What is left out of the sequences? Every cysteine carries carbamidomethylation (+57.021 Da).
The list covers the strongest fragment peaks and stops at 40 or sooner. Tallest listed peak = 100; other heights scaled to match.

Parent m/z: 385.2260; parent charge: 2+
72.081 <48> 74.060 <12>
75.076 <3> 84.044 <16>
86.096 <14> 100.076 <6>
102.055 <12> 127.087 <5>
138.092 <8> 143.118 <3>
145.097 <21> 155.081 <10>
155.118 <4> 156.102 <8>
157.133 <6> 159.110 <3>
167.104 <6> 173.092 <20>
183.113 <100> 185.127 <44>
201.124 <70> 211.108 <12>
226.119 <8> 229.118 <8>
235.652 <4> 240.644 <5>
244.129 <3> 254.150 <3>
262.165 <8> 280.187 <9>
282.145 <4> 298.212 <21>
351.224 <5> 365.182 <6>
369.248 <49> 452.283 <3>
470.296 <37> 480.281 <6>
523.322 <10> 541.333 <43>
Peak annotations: 201.124 is a2, 369.248 is y3, 72.081 is imm V, 185.127 is y1, 541.333 is y5, 470.296 is y4, 298.212 is y2, 145.097 is internal-AT-CO, 173.092 is internal-AT, 84.044 is imm E-H2O, 86.096 is imm L/I, 102.055 is a1, 211.108 is b2-H2O, 74.060 is imm T, 155.081 is internal-AT-H2O, 523.322 is y5-H2O, 226.119 is internal-ATA-H2O, 262.165 is y5-H2O²⁺, 229.118 is b2, 235.652 is y4²⁺, 282.145 is b3-H2O, 452.283 is y4-H2O, 244.129 is internal-ATA
ID: EVATAIR(+10.01)
Match probability: 99%
Modified residues: a heavy SILAC label on R7
Formula: C26[13C]6H58N6[15N]4O11
Calculated monoisotopic mass: 768.4369 Da
Precursor mass error: +0.7 ppm
Explained intensity: 72%
Bonds covered: 5 of 6
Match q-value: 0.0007
Source protein: Small ribosomal subunit protein uS5 (RPS2, P15880)
Location: 146-152
Organism: Homo sapiens
Precursor neutral mass: 768.437 Da
Order not fixed by the main ion series: E1-V2

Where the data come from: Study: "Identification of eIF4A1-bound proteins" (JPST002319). Species sampled: Homo sapiens. Recorded for this sample: strain: HEK293; material: cells; extract: streptavidin pulldown; silac mix: light naive cells vs heavy SBP-tagged eIF4A1-expressing cells. Proteolysis was carried out with trypsin. These spectra were measured on Q Exactive.